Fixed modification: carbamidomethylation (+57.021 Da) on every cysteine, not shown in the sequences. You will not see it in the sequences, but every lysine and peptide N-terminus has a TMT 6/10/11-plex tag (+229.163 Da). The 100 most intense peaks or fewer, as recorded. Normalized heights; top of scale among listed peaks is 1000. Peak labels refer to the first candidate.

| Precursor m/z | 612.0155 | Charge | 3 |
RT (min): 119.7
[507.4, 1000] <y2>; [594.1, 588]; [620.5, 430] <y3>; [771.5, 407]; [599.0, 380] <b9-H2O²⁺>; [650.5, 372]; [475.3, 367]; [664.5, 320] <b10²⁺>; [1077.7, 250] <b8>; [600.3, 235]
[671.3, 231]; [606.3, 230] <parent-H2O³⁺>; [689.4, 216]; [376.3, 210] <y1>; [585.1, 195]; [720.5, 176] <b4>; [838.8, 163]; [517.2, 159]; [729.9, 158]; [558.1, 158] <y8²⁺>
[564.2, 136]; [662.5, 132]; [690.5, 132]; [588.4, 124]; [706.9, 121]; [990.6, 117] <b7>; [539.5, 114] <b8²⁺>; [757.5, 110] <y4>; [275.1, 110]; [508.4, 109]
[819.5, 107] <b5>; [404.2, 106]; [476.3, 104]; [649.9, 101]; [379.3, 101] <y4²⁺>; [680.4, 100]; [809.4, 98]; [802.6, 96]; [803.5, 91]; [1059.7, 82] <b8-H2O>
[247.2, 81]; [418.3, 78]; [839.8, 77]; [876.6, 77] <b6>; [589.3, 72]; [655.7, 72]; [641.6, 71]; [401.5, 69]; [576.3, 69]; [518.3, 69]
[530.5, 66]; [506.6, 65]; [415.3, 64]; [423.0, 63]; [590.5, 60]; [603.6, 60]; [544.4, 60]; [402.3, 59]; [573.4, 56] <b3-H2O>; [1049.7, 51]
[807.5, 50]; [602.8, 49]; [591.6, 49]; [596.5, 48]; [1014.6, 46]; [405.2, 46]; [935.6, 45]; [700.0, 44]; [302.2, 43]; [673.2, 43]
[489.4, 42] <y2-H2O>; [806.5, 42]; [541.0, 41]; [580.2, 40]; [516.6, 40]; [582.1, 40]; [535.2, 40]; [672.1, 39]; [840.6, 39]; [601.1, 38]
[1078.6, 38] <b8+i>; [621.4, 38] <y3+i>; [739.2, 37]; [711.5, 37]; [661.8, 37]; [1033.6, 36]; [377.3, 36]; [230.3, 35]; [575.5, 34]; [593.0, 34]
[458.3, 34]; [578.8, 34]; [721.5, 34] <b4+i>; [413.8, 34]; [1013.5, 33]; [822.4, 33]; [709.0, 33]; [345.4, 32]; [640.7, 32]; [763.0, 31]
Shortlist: {"FLTEVGNSHIMK": "near certain"}
Modified residues: only the fixed ones
Formula: C77[13C]8H138N18[15N]2O22S
Calculated monoisotopic mass: 1833.0224 Da
Mass error: +1.2 ppm
Share of listed intensity explained: 36%
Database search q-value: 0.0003
Organism: Homo sapiens
Measured neutral mass: 1833.025 Da

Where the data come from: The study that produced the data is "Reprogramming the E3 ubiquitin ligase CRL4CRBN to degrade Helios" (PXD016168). organism=Homo sapiens. The peptides result from digestion with trypsin. Note that the data were acquired on Orbitrap Fusion Lumos with CID fragmentation. Fragments were measured at unit resolution, so match them within 0.5 m/z.